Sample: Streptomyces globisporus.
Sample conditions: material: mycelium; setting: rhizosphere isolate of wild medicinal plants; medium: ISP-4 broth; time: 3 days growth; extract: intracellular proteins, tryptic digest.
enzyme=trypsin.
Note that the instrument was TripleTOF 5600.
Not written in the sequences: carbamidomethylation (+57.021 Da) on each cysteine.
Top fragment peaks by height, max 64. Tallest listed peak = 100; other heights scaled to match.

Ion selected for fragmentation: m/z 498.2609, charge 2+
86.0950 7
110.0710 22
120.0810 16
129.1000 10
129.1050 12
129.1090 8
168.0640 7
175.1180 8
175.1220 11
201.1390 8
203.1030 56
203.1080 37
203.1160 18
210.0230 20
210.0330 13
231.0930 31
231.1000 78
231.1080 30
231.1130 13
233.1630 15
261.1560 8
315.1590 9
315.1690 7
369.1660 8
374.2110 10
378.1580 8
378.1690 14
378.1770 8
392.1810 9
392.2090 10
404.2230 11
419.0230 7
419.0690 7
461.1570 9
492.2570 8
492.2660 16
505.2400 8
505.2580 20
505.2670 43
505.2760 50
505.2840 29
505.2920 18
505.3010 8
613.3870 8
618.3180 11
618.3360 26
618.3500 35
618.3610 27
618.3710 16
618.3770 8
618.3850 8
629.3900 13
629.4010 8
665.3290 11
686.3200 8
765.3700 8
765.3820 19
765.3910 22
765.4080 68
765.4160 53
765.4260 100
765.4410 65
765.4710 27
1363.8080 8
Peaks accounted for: {"175.1180": "y1 +R", "404.2230": "y3 +QT", "505.2760": "y4 +T", "618.3610": "y5 +L", "765.4260": "y6 +F", "231.1000": "b2 +TE", "378.1690": "b3 +F", "374.2110": "y6-H2O(2+)", "203.1030": "a2", "86.0950": "L/I immonium", "120.0810": "F immonium"}
Peptide matches:
  TEFLTQTR, probability 0.99
Modified residues: none
Calculated mass: 994.5084 Da
Error: -1.1 ppm
Matched intensity: 29%
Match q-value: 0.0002
Order taken from the database: T1-E2, Q6-T7